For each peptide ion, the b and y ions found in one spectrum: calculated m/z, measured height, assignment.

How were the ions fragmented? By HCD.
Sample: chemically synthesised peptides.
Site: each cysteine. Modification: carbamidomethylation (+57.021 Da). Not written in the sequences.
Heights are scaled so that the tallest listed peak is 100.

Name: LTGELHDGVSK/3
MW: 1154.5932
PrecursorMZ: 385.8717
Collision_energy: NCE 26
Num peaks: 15
147.113 8 y1
215.139 13 b2
234.145 15 y2
321.664 11 y6(2+)
378.206 19 y7(2+)
390.235 11 y4
401.203 2 b4
442.727 7 y8(2+)
471.238 78 y9(2+)
505.262 20 y5
521.762 100 y10(2+)
642.321 26 y6
755.405 12 y7
884.447 2 y8
941.469 2 y9

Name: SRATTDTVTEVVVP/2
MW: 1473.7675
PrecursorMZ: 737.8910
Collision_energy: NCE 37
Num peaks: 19
116.071 46 y1
215.139 20 y2
244.140 2 b2
367.177 8 b7(2+)
416.225 3 b4
416.712 8 b8(2+)
467.235 15 b9(2+)
517.273 3 b5
531.757 10 b10(2+)
581.291 2 b11(2+)
632.300 22 b6
733.348 23 b7
832.416 30 b8
933.464 11 b9
1062.506 100 b10
1160.604 2 y11
1161.575 41 b11
1260.643 20 b12
1359.711 4 b13

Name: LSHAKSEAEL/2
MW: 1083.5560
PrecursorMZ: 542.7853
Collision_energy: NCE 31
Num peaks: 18
132.102 46 y1
201.123 12 b2
261.145 10 y2
332.182 3 y3
338.182 37 b3
409.219 28 b4
412.717 23 b8(2+)
442.727 100 y8(2+)
477.238 85 b9(2+)
486.243 57 y9(2+)
537.314 12 b5
548.256 3 y5
676.351 18 y6
747.388 48 y7
824.426 40 b8
884.447 20 y8
953.469 34 b9
971.479 16 y9

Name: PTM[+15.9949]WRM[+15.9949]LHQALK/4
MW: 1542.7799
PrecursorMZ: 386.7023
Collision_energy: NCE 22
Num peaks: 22
147.113 19 y1
199.108 3 b2
230.150 5 y4(2+)
260.197 8 y2
298.679 3 y5(2+)
331.234 11 y3
362.505 16 b8(3+)
400.222 3 y9(3+)
405.192 29 b9(3+)
418.183 1 b6(2+)
428.739 3 y7(2+)
428.871 42 b10(3+)
449.234 15 y10(3+)
459.293 18 y4
466.565 8 b11(3+)
474.725 3 b7(2+)
482.916 100 y11(3+)
543.255 13 b8(2+)
596.352 1 y5
599.829 5 y9(2+)
607.284 5 b9(2+)
642.802 14 b10(2+)